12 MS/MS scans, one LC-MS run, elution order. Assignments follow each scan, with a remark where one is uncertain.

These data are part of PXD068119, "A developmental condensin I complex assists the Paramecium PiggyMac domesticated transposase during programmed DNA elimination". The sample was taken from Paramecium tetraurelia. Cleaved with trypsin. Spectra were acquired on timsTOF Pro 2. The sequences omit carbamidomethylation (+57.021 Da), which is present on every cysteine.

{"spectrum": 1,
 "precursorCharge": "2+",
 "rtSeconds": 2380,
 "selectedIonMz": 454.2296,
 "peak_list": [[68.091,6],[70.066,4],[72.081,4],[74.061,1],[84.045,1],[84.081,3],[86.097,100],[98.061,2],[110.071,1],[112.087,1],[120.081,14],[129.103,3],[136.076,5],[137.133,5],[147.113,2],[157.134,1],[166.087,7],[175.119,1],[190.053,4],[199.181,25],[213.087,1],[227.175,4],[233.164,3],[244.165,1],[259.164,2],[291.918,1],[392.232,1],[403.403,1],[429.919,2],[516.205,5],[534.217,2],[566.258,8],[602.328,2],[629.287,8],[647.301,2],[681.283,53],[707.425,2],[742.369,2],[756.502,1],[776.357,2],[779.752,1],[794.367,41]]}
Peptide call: ILDREDF, 50%
Neutral mass: 906.445 Da
Marked peaks:
- Imm-E-H2O, 84.045
- Imm-L/I, 86.097
- Imm-R-NH3, 112.087
- Imm-F, 120.081
- y1, 166.087
- a2, 199.181
- b2, 227.175
- internal DRED, 516.205
- y4, 566.258
- y5, 681.283
- b6, 742.369
- y6-H2O, 776.357
- y6, 794.367

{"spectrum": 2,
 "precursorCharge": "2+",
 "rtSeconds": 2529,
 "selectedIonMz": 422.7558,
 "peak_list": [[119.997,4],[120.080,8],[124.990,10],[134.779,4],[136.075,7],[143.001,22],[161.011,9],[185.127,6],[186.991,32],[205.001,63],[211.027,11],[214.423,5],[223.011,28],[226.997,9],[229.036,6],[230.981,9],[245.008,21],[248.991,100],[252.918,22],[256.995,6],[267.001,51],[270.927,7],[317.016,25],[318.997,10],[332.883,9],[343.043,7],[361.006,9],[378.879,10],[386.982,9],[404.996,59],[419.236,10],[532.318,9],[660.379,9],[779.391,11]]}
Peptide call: LAQIFPR, 40%
Neutral mass: 843.497 Da
Marked peaks:
- Imm-F, 120.080
- b2, 185.127
- y3, 419.236
- y4, 532.318
- y5, 660.379

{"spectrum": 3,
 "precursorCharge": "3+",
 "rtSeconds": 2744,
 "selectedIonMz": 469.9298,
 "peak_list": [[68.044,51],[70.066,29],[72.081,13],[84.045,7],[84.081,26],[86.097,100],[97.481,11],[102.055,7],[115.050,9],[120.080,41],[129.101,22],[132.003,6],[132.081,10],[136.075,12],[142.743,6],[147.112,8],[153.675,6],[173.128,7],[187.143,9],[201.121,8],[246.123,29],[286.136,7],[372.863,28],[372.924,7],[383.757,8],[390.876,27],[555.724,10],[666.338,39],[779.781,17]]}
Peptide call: no reliable match
Neutral mass: 1406.768 Da

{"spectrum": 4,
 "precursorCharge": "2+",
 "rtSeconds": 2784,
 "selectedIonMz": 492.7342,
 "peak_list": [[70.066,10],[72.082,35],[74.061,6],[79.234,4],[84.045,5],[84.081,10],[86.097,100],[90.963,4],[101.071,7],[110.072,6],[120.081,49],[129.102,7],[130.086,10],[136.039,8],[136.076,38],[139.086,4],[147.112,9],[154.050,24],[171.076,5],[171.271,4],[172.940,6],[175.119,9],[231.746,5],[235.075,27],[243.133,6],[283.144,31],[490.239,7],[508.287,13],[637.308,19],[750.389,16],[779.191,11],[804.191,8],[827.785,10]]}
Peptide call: SM[Oxidation]IFWER, 70%
Neutral mass: 983.454 Da
Marked peaks:
- Imm-E-H2O, 84.045
- Imm-L/I, 86.097
- Imm-F, 120.081
- b2-CH4SO, 171.076
- y1, 175.119
- b2, 235.075
- y3, 490.239
- y4, 637.308
- y5, 750.389

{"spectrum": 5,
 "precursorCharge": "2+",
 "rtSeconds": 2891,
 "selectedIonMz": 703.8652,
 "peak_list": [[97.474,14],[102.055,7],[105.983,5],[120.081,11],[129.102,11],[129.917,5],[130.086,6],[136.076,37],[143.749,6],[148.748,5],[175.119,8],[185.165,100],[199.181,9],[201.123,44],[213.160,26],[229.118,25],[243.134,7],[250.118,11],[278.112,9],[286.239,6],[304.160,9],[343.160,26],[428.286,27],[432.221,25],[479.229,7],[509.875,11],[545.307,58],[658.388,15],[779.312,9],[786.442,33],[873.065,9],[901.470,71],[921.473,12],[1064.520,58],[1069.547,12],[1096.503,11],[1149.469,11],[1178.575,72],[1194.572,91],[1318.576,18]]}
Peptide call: no confident match
Neutral mass: 1405.716 Da

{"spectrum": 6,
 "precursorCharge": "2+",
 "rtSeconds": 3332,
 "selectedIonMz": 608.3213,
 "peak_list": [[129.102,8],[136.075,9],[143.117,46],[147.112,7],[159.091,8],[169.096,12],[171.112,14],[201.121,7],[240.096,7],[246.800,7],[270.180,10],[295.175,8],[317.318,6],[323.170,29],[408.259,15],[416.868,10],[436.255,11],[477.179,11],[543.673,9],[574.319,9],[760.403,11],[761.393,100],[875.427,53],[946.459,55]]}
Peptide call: GLVADDAWLQK, 90%
Formula: C55H86N14O17
Matched intensity: 46%
Neutral mass: 1214.628 Da
Marked peaks:
- y1-H2O, 129.102
- a2, 143.117
- y1, 147.112
- Imm-W, 159.091
- b2, 171.112
- b3, 270.180
- y6, 760.403
- y7, 875.427
- y8, 946.459

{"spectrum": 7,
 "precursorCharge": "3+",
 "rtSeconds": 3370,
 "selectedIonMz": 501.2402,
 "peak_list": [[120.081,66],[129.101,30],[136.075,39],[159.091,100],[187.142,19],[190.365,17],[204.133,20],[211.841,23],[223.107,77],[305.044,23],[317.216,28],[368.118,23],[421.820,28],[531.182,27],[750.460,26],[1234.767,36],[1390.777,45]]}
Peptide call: DDHYPSWNGIIGK, 90%
Formula: C68H96N18O21
Matched intensity: 43%
Neutral mass: 1500.699 Da
Marked peaks:
- y1-H2O, 129.101
- Imm-Y, 136.075
- Imm-W, 159.091
- y2, 204.133
- y3, 317.216
- b3, 368.118
- b4, 531.182

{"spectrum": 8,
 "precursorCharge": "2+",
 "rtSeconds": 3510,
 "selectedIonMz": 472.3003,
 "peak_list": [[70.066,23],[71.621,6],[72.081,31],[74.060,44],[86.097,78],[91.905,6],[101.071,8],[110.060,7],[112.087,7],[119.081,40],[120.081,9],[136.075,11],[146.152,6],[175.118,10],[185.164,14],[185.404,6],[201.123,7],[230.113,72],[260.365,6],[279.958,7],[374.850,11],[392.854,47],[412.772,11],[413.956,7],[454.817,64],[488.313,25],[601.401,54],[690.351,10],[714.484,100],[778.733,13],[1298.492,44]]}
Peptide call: TQLLSLIR, 75%
Neutral mass: 942.586 Da
Marked peaks:
- a1, 74.060
- Imm-L/I, 86.097
- Imm-Q, 101.071
- Imm-R-NH3, 112.087
- y1, 175.118
- internal LS, 201.123
- b2, 230.113
- y7-H2O²⁺, 412.772
- y4, 488.313
- y5, 601.401
- y6, 714.484

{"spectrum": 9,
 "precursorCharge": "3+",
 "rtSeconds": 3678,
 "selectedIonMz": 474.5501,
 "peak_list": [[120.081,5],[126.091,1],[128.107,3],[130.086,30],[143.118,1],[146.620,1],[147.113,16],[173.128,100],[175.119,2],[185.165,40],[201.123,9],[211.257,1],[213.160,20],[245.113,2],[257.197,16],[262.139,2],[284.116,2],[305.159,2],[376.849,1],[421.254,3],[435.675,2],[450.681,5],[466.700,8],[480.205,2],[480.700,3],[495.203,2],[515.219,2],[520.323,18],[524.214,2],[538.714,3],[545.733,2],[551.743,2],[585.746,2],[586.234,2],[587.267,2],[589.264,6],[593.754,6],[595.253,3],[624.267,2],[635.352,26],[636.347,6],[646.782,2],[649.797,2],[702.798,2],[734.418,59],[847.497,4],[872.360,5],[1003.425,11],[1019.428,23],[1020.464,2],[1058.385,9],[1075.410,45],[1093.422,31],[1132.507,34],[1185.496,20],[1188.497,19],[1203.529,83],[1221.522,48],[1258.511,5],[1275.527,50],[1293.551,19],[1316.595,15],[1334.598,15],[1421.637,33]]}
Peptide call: no reliable match
Neutral mass: 1420.628 Da

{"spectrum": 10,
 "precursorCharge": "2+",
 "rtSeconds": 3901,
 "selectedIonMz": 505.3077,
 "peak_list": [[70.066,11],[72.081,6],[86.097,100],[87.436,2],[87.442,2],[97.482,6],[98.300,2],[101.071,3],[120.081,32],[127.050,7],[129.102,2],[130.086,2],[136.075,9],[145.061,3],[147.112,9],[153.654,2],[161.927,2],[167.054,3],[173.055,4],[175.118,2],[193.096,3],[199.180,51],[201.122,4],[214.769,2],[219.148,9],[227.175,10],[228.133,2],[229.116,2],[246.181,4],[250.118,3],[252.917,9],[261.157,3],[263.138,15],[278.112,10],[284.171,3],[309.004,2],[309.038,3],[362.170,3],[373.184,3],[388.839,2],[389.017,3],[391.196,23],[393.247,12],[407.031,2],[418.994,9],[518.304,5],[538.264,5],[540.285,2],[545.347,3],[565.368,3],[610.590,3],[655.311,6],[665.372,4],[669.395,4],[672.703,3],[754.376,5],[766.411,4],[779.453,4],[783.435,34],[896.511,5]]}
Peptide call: LLNYLFVK, 85%
Formula: C51H80N10O11
Matched intensity: 68%
Source protein: Uncharacterized protein (GSPATT00006295001, A0C4S9)
Neutral mass: 1008.601 Da
Marked peaks:
- Imm-V, 72.081
- Imm-L/I, 86.097
- Imm-F, 120.081
- y1-H2O, 129.102
- y1-NH3, 130.086
- Imm-Y, 136.075
- y1, 147.112
- a2, 199.180
- b2, 227.175
- internal LN, 228.133
- y2, 246.181
- internal NY-CO, 250.118
- internal LF, 261.157
- internal NY, 278.112
- internal LNY, 391.196
- y3, 393.247
- internal NYLF, 538.264
- y5, 669.395
- y6-NH3, 766.411
- y6, 783.435
- y7, 896.511

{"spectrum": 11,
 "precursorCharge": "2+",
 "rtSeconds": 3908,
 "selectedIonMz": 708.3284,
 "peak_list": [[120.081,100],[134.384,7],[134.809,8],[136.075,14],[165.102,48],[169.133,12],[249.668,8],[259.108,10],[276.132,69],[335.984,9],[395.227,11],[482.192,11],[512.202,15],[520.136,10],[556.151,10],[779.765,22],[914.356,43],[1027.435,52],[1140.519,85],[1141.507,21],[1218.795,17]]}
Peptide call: FQLLDCDEFTK, 90%
Formula: C63H94N14O21S
Matched intensity: 65%
Neutral mass: 1414.642 Da
Marked peaks:
- Imm-F, 120.081
- b2-NH3, 259.108
- b2, 276.132
- y3, 395.227
- internal DCDE, 520.136
- y7, 914.356
- y8, 1027.435
- y9, 1140.519

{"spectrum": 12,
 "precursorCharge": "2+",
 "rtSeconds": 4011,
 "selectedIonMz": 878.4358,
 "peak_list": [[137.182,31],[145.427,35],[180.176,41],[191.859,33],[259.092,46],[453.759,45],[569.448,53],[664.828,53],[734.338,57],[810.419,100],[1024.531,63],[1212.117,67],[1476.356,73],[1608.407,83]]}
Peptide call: EEFPTQTIGVICAYK, 55%
Neutral mass: 1754.857 Da
Marked peaks:
- b2, 259.092
- y7, 810.419
- y9, 1024.531